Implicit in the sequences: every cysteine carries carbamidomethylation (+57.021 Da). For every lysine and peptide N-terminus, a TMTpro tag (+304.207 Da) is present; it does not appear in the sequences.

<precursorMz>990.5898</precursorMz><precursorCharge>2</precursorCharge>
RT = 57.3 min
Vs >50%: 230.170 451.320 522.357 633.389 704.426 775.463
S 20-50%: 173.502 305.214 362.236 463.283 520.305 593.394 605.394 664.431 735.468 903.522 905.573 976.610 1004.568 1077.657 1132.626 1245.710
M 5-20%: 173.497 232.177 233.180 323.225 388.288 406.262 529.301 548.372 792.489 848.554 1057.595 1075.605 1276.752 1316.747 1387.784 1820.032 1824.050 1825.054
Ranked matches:
1. GTGIAAQTAGIAAAAK (0.99)
Molecular formula: C74[13C]14H152N20[15N]4O26
Monoisotopic mass: 1979.1661 Da
Precursor mass error: -0.5 ppm
Matched intensity: 79%
Neutral mass: 1979.165 Da
Residues the ladder does not order: none
Ions assigned:
ion	m/z
whole tag	305.214
b1	362.236
y1	451.320
b2	463.283
b3	520.305
y2	522.357
y3	593.394
a4	605.394
b4	633.389
y4	664.431
b5	704.426
y5	735.468
b6	775.463
y6	848.554
b7	903.522
y7	905.573
y8	976.610
b8	1004.568
b9-H2O	1057.595
b9	1075.605
y9	1077.657
b10	1132.626
b11	1245.710
y11	1276.752
b12	1316.747
b13	1387.784

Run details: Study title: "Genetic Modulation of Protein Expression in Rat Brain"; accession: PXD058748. Organism: Rattus norvegicus. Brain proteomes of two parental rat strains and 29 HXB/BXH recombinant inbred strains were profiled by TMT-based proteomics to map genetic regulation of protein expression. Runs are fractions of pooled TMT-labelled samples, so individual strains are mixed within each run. Recorded for this sample: material: whole brain. Enzyme: trypsin. The instrument in this experiment was Orbitrap Fusion; ions were fragmented by HCD.